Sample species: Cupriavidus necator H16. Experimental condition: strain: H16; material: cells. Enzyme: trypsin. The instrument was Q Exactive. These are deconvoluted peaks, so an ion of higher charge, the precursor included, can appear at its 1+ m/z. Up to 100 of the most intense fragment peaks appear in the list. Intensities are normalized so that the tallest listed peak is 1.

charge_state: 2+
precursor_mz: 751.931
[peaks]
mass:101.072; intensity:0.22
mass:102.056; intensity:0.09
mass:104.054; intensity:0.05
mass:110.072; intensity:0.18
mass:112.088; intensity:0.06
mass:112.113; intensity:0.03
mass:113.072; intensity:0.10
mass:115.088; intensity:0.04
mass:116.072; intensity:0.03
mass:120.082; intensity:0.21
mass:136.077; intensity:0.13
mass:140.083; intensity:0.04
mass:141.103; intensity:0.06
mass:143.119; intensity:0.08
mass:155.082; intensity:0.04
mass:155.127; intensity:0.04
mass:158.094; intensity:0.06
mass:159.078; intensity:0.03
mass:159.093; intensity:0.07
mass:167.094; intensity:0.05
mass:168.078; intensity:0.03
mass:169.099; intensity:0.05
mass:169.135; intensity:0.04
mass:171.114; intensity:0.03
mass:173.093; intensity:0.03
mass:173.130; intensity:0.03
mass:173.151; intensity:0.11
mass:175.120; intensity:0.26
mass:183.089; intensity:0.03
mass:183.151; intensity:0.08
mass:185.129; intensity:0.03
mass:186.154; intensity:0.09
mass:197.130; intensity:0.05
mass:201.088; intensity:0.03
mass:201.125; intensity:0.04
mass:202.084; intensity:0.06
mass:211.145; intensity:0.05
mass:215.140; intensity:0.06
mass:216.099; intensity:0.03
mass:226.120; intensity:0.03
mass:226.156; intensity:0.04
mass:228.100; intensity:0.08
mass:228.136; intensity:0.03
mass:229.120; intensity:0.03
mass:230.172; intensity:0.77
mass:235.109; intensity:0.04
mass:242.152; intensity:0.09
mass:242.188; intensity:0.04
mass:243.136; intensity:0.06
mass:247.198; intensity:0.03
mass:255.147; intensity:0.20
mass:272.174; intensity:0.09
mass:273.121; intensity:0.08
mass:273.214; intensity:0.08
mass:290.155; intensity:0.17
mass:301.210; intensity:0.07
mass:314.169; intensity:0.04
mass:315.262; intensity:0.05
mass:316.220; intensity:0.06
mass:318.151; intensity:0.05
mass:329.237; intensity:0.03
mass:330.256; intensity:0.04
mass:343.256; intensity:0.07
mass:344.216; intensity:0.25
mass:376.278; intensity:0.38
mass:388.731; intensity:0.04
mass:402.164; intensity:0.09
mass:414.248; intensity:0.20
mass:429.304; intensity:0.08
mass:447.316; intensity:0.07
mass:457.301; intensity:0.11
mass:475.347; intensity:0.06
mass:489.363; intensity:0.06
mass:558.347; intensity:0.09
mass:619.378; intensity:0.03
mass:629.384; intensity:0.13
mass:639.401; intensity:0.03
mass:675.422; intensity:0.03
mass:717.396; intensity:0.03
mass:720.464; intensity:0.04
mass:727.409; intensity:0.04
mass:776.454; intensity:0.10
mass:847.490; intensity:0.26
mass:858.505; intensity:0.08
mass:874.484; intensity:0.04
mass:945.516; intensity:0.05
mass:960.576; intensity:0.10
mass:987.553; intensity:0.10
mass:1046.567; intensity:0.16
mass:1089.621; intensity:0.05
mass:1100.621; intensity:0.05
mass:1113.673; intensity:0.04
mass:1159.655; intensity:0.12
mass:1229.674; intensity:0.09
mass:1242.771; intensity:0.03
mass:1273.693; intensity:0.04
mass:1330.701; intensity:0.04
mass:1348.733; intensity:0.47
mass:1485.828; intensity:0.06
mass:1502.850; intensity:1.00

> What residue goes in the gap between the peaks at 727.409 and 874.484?
The gap is 147.075, which matches phenylalanine (F), residue mass 147.068.

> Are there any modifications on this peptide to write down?
Yes. On the peptide: a TMT 6/10/11-plex tag on the N-terminus.

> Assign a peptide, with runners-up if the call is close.
[+229.1629]-NITAFALEAAPR (confidence 99%)

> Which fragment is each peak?
230.172 whole tag, 847.490 b6, 175.120 y1, 344.216 b1, 120.082 Imm-F, 414.248 y4, 255.147 y2-NH3, 1046.567 y10, 629.384 b4, 1159.655 y11, 457.301 b2, 960.576 b7, 776.454 b5, 102.056 Imm-E, 558.347 b3, 272.174 y2, 429.304 a2, 158.094 y1-NH3, 112.088 Imm-R-NH3, 316.220 a1, 1089.621 b8, 945.516 y9, 874.484 y8, 727.409 y7

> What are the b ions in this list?
b1, b2, b3, b4, b5, b6, b7 and b8.